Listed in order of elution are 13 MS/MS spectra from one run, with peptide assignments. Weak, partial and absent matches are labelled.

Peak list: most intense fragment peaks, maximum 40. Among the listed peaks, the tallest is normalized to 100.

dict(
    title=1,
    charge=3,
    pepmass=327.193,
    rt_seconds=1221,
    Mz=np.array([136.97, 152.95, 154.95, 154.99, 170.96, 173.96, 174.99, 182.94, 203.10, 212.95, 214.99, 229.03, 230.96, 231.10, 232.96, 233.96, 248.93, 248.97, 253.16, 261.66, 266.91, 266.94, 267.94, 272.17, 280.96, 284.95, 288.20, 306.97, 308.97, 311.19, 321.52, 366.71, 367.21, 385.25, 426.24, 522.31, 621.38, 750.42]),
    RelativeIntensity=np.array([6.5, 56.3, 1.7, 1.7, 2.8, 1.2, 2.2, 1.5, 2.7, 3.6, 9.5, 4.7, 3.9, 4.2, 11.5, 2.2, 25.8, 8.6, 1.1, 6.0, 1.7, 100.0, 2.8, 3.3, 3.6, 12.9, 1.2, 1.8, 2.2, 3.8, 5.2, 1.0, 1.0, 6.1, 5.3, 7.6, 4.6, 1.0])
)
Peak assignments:
272.17	y2
385.25	y3
522.31	y4
261.66	y4++
621.38	y5
311.19	y5++
750.42	y6
426.24	y7++
366.71	y6-H2O++
321.52	precursor-NH3+++
Suggested sequence: KTEVHIRP
Reliability: 90%
Protein's organism: Homo sapiens

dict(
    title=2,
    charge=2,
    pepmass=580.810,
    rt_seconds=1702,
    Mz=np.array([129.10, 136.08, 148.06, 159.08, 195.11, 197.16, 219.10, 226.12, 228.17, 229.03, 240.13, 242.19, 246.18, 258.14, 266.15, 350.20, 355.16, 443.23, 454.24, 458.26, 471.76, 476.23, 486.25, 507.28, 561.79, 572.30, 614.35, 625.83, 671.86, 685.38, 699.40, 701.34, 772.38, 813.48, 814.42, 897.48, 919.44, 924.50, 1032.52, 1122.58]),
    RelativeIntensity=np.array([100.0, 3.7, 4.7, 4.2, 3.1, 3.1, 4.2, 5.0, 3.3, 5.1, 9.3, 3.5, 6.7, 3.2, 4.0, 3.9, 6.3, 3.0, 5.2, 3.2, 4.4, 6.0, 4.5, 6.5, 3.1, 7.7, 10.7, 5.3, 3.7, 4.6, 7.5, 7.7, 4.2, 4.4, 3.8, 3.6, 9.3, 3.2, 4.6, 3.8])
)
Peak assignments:
148.06	y1
219.10	y2
476.23	y4
919.44	y8
1032.52	y9
242.19	b2
685.38	b6
813.48	b7
471.76	b8++
507.28	b9++
924.50	b8-H2O
572.30	precursor-NH3++
Suggested sequence: KLSDLQKEAE
Reliability: 99%
Protein's organism: Homo sapiens

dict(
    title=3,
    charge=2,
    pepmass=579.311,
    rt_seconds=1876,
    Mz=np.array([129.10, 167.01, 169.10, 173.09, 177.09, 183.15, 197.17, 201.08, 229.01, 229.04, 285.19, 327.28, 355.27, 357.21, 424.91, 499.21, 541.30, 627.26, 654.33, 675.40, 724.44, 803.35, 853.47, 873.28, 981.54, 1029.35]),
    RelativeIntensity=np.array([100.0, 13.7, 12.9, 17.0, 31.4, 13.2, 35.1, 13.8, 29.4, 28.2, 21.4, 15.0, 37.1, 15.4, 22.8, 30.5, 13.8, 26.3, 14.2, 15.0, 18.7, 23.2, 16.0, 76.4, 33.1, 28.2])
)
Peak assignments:
177.09	y2
803.35	y9
355.27	b3
724.44	b8
853.47	b9
981.54	b10
327.28	a3
499.21	int(PGGSAE)
Suggested sequence: KILPGGSAEQTG
Reliability: 90%
Protein's organism: Homo sapiens

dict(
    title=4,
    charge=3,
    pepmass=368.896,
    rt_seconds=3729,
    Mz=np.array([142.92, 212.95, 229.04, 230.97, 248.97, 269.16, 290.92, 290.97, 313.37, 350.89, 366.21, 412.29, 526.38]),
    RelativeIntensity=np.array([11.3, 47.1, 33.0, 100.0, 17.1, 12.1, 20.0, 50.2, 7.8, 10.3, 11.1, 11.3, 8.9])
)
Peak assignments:
269.16	y2
366.21	y3
412.29	b4
Suggested sequence: KLVAIVDPHI
Reliability: 90%
Protein's organism: Homo sapiens

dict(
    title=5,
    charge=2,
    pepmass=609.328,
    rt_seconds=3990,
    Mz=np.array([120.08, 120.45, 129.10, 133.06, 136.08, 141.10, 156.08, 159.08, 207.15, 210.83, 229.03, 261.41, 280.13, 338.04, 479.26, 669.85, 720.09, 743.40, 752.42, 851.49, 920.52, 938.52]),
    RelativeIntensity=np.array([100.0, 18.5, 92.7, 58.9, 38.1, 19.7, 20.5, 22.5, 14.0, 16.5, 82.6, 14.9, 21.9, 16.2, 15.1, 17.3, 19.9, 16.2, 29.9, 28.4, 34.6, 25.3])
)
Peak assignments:
133.06	y1
280.13	y2
752.42	b8
851.49	b9
938.52	b10
920.52	b10-H2O
120.08	imm. F
Suggested sequence: KPVAGALDVSFN
Reliability: 90%
Protein's organism: Homo sapiens

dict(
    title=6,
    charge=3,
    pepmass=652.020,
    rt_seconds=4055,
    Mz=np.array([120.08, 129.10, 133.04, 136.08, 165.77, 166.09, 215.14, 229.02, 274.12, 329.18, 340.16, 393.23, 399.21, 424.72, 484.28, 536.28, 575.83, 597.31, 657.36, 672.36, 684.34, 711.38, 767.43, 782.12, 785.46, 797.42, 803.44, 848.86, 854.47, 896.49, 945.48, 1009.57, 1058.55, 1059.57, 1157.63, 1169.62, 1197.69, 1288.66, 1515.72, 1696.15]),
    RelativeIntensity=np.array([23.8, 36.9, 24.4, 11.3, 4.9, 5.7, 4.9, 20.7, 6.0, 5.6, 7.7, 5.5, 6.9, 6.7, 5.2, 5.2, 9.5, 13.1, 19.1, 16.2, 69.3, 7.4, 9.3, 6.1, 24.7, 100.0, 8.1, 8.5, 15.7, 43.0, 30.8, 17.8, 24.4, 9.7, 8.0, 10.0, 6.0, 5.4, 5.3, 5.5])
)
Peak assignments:
340.16	y3
597.31	y5
684.34	y6
797.42	y7
399.21	y7++
896.49	y8
1009.57	y9
1169.62	y10
672.36	b8
785.46	b9
393.23	b9++
945.48	b10
1058.55	b11
1157.63	b12
120.08	b3-H2O++
767.43	b9-H2O
274.12	int(LC(cam))
329.18	int(AGLS)
133.04	imm. C(cam)
Suggested sequence: KAGAGLSSLC(cam)LVLSTRPHS
Reliability: 90%
Protein's organism: Homo sapiens

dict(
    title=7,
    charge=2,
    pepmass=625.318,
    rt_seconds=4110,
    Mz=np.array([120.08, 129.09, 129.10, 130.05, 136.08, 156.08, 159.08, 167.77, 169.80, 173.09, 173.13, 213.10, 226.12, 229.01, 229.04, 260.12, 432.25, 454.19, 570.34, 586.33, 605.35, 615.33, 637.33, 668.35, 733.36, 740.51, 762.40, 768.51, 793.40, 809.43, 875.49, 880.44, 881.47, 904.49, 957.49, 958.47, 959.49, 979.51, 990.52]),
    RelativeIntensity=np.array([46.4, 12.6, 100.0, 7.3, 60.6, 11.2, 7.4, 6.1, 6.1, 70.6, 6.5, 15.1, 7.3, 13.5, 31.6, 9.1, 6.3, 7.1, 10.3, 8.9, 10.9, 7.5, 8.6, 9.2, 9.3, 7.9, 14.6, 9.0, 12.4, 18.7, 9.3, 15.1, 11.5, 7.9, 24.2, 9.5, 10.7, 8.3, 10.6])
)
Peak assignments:
173.09	y2
260.12	y3
762.40	b6
875.49	b7
990.52	b8
136.08	imm. Y
Suggested sequence: KEVYELLDSPG
Reliability: 90%
Protein's organism: Homo sapiens

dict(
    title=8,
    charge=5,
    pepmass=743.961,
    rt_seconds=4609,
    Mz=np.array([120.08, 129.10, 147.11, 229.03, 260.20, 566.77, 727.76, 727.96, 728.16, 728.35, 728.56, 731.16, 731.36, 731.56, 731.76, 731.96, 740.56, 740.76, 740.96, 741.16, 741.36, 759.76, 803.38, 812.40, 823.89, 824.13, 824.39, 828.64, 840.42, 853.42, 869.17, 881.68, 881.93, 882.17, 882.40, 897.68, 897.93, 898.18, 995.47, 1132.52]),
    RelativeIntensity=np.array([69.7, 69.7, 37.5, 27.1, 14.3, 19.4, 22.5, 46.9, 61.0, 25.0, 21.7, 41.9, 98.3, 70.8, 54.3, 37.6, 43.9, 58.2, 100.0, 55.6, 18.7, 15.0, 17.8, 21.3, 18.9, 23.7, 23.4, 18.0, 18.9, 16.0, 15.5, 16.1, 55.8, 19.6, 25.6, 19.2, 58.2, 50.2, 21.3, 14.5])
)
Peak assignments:
147.11	y1
260.20	y2
995.47	y8
1132.52	y9
566.77	y9++
129.10	y1-H2O
731.16	precursor-CH4SO^5
740.56	precursor-NH3^5
120.08	imm. F
731.36	precursor-CH4SO^5 isotope
731.56	precursor-CH4SO^5 2nd isotope
731.76	precursor-CH4SO^5 3rd isotope
740.76	precursor-NH3^5 isotope
740.96	precursor-NH3^5 2nd isotope
741.16	precursor-NH3^5 3rd isotope
Suggested sequence: KDDNPNLPRLVRPEVDVM(ox)C(cam)TAFHDNEETFLK
Reliability: 60%

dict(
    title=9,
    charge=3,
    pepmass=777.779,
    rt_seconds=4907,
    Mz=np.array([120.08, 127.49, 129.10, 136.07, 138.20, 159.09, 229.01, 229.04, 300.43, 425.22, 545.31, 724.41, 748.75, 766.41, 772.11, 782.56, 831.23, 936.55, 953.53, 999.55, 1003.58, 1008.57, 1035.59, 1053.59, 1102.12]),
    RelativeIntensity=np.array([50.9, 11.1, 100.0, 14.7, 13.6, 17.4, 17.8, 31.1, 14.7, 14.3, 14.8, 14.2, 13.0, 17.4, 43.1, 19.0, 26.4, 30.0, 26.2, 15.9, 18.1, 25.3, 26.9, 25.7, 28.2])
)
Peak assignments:
724.41	y6
936.55	y8
953.53	y17++
1102.12	y20++
1053.59	b10
1035.59	b10-H2O
772.11	precursor-NH3+++
120.08	imm. F
Suggested sequence: KPTVIISQEGDKVVIRTLSTF
Reliability: 90%
Protein's organism: Homo sapiens

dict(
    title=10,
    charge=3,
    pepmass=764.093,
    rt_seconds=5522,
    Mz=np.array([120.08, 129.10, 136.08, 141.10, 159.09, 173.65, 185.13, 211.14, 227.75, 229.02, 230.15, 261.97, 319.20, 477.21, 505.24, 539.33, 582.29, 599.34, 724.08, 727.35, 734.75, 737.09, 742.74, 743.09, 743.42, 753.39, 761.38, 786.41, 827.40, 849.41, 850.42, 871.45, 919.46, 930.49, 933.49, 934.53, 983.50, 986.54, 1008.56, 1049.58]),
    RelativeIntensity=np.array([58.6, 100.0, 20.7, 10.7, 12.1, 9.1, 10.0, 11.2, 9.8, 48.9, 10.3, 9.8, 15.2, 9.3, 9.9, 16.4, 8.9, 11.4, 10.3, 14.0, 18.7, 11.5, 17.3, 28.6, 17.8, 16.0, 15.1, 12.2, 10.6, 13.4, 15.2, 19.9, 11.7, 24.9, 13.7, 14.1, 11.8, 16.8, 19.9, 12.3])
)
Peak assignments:
319.20	y3
934.53	y18++
582.29	b10++
986.54	b18++
120.08	imm. F
Suggested sequence: KM(ox)FGIDRDAIAQAVRGLITKA
Reliability: 60%

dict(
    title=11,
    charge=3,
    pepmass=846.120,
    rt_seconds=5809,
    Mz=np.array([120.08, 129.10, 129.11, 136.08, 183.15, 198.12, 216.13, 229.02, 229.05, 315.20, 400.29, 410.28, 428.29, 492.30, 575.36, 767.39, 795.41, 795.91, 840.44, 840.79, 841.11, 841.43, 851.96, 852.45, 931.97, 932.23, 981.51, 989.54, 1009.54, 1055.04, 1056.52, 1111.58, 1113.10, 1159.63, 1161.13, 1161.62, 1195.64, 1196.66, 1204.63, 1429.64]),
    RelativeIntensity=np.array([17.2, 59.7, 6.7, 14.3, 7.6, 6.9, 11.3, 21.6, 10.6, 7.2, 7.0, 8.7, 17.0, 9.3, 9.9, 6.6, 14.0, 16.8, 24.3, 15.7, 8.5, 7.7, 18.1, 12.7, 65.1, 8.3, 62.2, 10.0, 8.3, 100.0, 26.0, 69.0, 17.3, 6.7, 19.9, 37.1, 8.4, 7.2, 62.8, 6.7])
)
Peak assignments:
492.30	y4
989.54	y9
795.41	y14++
851.96	y15++
931.97	y16++
981.51	y17++
1055.04	y18++
1111.58	y19++
1161.13	y20++
1204.63	y21++
216.13	b2
315.20	b3
428.29	b4
575.36	b5
1195.64	y21-H2O++
198.12	b2-H2O
410.28	b4-H2O
400.29	a4
840.44	precursor-NH3+++
120.08	imm. F
129.11	imm. R
795.91	y14++ isotope
Suggested sequence: KSVLFVC(cam)LGNIC(cam)RSPIAEAVFR
Reliability: 90%
Protein's organism: Homo sapiens

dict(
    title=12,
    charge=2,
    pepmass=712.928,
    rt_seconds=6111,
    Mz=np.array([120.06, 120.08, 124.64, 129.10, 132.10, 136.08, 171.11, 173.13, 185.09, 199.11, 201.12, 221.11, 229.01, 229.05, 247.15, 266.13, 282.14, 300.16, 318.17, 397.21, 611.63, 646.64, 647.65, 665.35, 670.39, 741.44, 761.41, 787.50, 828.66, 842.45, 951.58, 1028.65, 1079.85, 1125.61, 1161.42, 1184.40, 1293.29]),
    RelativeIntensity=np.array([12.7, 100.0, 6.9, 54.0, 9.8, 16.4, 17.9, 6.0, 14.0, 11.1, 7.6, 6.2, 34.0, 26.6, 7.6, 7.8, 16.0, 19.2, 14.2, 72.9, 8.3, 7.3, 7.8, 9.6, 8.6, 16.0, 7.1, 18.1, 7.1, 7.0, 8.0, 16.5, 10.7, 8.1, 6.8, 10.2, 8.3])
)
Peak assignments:
300.16	y3
397.21	y4
787.50	b7
1028.65	b9
185.09	y2-H2O
282.14	y3-H2O
120.08	imm. F
Suggested sequence: KALTFLLLQPPSP
Reliability: 90%
Protein's organism: Homo sapiens

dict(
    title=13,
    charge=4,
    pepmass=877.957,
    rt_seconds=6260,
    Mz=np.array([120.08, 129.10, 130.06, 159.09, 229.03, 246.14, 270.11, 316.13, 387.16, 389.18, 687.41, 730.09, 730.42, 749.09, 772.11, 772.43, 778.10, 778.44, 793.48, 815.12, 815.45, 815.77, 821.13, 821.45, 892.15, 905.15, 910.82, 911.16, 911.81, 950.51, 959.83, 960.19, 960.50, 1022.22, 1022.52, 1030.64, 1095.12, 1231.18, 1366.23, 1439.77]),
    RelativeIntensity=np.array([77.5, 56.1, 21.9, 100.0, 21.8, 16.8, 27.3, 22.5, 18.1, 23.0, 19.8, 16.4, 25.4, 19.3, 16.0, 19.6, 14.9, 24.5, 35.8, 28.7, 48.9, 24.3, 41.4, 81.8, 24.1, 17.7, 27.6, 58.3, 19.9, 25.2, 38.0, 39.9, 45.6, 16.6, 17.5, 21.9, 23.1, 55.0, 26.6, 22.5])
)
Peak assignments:
246.14	y3
730.09	b20+++
749.09	b21+++
778.10	b22+++
1231.18	b23++
821.13	b23+++
910.82	b26+++
959.83	b27+++
270.11	int(PDG)
387.16	int(WEA)
120.08	imm. F
159.09	imm. W
730.42	b20+++ isotope
778.44	b22+++ isotope
911.16	b26+++ isotope
Suggested sequence: KTGAQELLRVLRAQPVQVAEGSEPDGFWEALGG
Reliability: 60%

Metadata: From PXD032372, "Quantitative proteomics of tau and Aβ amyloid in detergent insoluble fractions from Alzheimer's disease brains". Origin (species): Homo sapiens. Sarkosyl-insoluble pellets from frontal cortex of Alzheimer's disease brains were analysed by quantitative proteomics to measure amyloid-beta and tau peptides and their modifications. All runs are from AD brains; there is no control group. Sample details: material: frontal cortex; clinical group: Alzheimer's disease. Digestion of the proteins employed Lys-N. Spectra were recorded on Orbitrap Eclipse using HCD fragmentation.